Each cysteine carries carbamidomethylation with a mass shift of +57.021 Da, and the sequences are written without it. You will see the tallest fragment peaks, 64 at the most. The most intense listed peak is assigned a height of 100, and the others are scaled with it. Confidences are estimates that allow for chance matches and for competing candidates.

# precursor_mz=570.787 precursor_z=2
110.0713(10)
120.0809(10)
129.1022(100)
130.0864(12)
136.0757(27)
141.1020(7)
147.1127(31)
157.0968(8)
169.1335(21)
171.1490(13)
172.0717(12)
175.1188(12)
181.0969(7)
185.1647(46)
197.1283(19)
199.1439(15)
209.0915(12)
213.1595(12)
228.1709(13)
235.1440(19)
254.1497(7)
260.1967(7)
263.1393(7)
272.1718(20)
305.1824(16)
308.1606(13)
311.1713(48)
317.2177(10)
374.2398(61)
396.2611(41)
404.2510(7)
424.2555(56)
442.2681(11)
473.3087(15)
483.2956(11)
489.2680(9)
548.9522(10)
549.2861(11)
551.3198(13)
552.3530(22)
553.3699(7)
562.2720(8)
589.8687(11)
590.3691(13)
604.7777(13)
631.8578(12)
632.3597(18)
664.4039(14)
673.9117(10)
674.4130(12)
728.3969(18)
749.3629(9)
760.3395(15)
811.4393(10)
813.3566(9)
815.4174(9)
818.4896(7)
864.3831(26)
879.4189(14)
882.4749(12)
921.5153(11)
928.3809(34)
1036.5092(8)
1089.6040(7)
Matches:
1) NGSAM[Oxidation]LFVSAK (0.90)
Molecular formula: C49H81N13O16S | Theoretical neutral mass: 1139.5645 Da | Matched intensity: 22% | Cleavages seen: 8 of 10 | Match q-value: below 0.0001 | Precursor neutral mass: 1139.559 Da
Ions assigned: 120.0809 [immonium F], 129.1022 [y1-18], 130.0864 [y1-17], 147.1127 [y1], 172.0717 [b2], 305.1824 [y3], 404.2510 [y4], 551.3198 [y5], 562.2720 [precursor-17^2], 664.4039 [y6], 811.4393 [y7], 882.4749 [y8]

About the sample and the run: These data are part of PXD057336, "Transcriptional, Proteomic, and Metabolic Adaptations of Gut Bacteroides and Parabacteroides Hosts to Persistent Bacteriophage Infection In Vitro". Peptides were generated by digestion with trypsin. The fragmentation method was HCD, and the measurements were made on Orbitrap Exploris 480.